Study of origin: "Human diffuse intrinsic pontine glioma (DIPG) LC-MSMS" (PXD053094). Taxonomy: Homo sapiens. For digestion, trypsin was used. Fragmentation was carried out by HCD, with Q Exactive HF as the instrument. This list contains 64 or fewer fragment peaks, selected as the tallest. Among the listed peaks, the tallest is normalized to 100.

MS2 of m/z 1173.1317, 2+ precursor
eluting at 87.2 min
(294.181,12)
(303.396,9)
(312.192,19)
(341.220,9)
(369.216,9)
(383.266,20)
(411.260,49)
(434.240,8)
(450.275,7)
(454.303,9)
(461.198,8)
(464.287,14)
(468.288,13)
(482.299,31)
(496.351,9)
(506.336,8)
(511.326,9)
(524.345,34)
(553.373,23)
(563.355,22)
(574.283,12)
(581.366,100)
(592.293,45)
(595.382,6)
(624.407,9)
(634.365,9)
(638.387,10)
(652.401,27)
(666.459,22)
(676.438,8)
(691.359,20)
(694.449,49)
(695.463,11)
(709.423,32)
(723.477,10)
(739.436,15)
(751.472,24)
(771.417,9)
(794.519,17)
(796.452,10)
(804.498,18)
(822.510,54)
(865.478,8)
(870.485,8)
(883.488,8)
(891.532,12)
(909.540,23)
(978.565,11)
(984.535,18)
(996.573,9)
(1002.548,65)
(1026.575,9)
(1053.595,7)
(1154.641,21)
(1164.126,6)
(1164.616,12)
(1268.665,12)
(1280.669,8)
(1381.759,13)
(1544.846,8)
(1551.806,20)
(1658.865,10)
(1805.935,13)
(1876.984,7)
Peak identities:
y(3)	434.240
y(5)	634.365
y(6)	771.417
y(7)	870.485
y(9)	1026.575
y(10)	1154.641
y(11)	1268.665
y(12)	1381.759
y(13)	1544.846
y(14)	1658.865
y(15)	1805.935
y(16)	1876.984
b(3)	341.220
p-H2O++	1164.126
p-NH3++	1164.616
Ranking:
- VLQQAFNYLNQGVVHSITWK: 90%
PTMs: none
Molecular formula: C109H165N29O29
Monoisotopic mass: 2344.2328 Da
Precursor mass error: +6.8 ppm
Share of listed intensity explained: 13%
Backbone bonds with an ion: 13 of 19
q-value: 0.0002
Protein: Importin-8 (IPO8, O15397)
Neutral mass: 2344.249 Da
Residues whose order the peaks leave open: V1-Q3, G12-V13, S16-I17, T18-K20